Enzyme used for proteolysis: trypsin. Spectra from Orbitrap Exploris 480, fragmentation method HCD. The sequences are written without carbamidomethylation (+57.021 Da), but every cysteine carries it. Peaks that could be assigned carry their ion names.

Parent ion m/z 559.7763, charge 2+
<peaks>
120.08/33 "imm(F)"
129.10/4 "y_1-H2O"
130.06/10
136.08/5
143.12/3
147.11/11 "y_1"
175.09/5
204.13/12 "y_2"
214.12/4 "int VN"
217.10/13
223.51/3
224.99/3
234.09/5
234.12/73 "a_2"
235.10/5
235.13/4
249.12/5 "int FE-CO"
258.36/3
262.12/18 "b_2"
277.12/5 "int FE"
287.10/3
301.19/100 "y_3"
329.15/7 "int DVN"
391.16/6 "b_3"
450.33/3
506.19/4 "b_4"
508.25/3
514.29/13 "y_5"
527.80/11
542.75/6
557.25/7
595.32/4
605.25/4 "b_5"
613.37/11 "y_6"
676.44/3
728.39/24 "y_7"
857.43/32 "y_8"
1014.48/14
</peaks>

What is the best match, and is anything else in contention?
NFEDVNVPGK
Match confidence: almost certain, 99%

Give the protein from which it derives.
Thioredoxin domain-containing protein (erp-44.1, Q304D5), residues 345 to 354.

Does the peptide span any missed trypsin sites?
No missed cleavages.

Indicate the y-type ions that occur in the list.
y1, y2, y3, y5, y6, y7 and y8.

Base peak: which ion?
The identity of the m/z 301.19 peak is y_3: the last 3 residues (PGK), charge 1+.